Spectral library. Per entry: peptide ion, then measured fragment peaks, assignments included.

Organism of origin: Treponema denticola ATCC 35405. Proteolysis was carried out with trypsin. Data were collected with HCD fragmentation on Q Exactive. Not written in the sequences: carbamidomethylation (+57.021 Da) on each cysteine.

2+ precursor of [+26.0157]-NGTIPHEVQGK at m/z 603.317
129.102/77 (y1-H2O)
130.086/25 (y1-NH3)
136.076/12
141.066/6 (b1)
147.113/28 (y1)
158.092/8
166.061/12
170.093/20 (a2)
175.119/28
185.092/7
186.124/11 (y2-H2O)
187.072/6
187.108/9 (y2-NH3)
198.087/37 (b2)
199.181/14
200.140/9 (int VQ-CO)
204.135/29 (y2)
207.125/11 (int PH-CO)
212.103/11
222.087/6
228.134/8 (int VQ)
235.119/98 (int PH)
236.103/13
238.082/10
240.134/7
253.130/29
254.113/23
255.109/17
263.114/9
264.097/14
267.109/14 (int HE)
271.140/49 (a3)
281.124/93 (b3-H2O)
282.103/7
288.203/25
299.135/65 (b3)
314.183/11 (y3-H2O)
315.166/15 (y3-NH3)
316.114/12
332.194/15 (y3)
348.167/11
349.185/29 (y6++)
364.162/46 (int PHE)
366.174/9
366.217/9
394.168/15
394.213/6 (b4-H2O)
397.711/30 (y7++)
417.246/18
431.261/29 (y4)
435.236/9
463.230/33 (int PHEV)
480.256/6
494.236/6 (int HEVQ)
542.294/8 (y5-H2O)
560.304/30 (y5)
591.289/23 (int PHEVQ)
648.313/8 (int PHEVQG)
666.320/8
697.364/28 (y6)
776.410/10 (y7-H2O)
777.394/6 (y7-NH3)
794.416/100 (y7)
907.508/7 (y8)
Confidence: 90%

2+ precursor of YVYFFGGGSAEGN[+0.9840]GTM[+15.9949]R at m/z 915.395
120.081/34 (imm(F))
129.102/17
130.087/6
136.076/100 (imm(Y))
138.055/6
147.113/10
159.092/5
159.113/17
173.129/11
175.119/14 (y1)
185.165/7
187.108/18
201.124/6
213.160/4
232.140/6
235.144/75 (a2)
256.129/17
263.139/83 (b2)
267.149/10
274.141/10
282.182/5
283.145/40
288.157/4
295.144/7
310.177/15
311.140/27
316.163/7
337.191/8
365.185/8
381.181/10
410.207/7 (int VYF)
413.185/4
416.226/69 (y4-CH4SO)
425.204/9
426.202/27 (b3)
458.208/11 (int YFF)
480.225/30 (y4)
485.248/5
513.242/6
524.274/5
528.250/5
531.256/6 (y5-CH4SO)
545.279/4
588.275/19 (y6-CH4SO)
652.272/12 (y6)
710.353/11
717.317/8 (y7-CH4SO)
781.313/6 (y7)
788.352/7 (y8-CH4SO)
852.353/6 (y8)
875.388/8 (y9-CH4SO)
932.407/10 (y10-CH4SO)
963.503/5
989.428/16 (y11-CH4SO)
1020.518/7
1028.438/4
1046.452/55 (y12-CH4SO)
1053.419/6 (y11)
1110.451/19 (y12)
1165.565/5
1193.520/40 (y13-CH4SO)
1257.516/10 (y13)
1340.586/17 (y14-CH4SO)
1503.651/9 (y15-CH4SO)
Confidence: 98%